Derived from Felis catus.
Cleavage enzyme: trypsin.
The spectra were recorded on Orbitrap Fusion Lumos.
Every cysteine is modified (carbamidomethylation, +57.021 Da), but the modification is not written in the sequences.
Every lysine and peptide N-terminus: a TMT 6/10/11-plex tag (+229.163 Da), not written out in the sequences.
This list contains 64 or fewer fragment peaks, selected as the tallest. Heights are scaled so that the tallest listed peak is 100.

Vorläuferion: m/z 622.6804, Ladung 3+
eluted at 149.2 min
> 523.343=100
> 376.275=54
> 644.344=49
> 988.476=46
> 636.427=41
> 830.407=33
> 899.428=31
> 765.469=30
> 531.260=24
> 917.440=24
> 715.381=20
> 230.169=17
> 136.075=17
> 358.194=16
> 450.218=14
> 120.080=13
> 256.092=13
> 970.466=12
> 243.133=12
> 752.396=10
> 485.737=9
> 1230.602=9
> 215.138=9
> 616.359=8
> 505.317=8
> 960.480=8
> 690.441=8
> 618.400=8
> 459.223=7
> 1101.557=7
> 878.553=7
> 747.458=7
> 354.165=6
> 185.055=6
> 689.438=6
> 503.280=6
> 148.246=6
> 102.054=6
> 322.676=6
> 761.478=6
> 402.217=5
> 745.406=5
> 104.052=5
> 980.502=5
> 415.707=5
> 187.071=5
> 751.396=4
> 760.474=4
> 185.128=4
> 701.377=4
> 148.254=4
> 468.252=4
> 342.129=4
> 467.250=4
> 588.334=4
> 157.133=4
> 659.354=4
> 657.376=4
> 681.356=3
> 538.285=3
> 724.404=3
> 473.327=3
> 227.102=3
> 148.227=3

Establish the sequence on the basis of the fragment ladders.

The uncharged mass of the precursor at m/z 622.6804 (3+) is 1865.019 Da.

With water plus a proton (19.018) as the starting point, the y ladder from the C-terminus reads:
y1 376.275: +357.257 = K(+229.16)
y2 523.343: +147.068 = F
y3 636.427: +113.084 = L/I
y4 765.469: +129.042 = E
y5 878.553: +113.084 = L/I
What is left from the last y ion to MH+: 987.47 = an unassigned stretch

b ladder from the N-terminus, baseline proton = 1.007:
b2 402.217: +401.210 = a gap that fits D + G, after taking off the terminal +229.16 (order open)
b3 531.260: +129.043 = E
b4 644.344: +113.084 = L/I
b5 715.381: +71.037 = A
b6 830.407: +115.026 = D
b7 917.440: +87.033 = S
b8 988.476: +71.036 = A
b9 1101.557: +113.081 = L/I
b10 1230.602: +129.045 = E
MH+ - H2O - last b ion: 617.41 = an unassigned stretch

So far the sequence reads [401.210 Da]ELADSALELFK, with masses in place of the unread parts. I and L are not distinguished.

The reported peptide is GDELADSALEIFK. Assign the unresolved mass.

Gap 401.210 -> (tmt)-GD (401.211)
Total: 1865.019 Da calculated, 1865.019 Da from the precursor.

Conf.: firm
Explained peaks: 376.275 (y(1)+), 523.343 (y(2)+), 636.427 (y(3)+), 765.469 (y(4)+), 878.553 (y(5)+), 402.217 (b(2)+), 531.260 (b(3)+), 644.344 (b(4)+), 715.381 (b(5)+), 830.407 (b(6)+), 917.440 (b(7)+), 988.476 (b(8)+), 1101.557 (b(9)+), 1230.602 (b(10)+), 747.458 (y(4)-H2O+), 899.428 (b(7)-H2O+), 970.466 (b(8)-H2O+), 960.480 (a(8)+), 157.133 (internal LA-CO), 185.128 (internal LA), 187.071 (internal AD), 215.138 (internal EL-CO), 243.133 (internal EL), 102.054 (immonium E), 120.080 (immonium F), 230.169 (whole tag)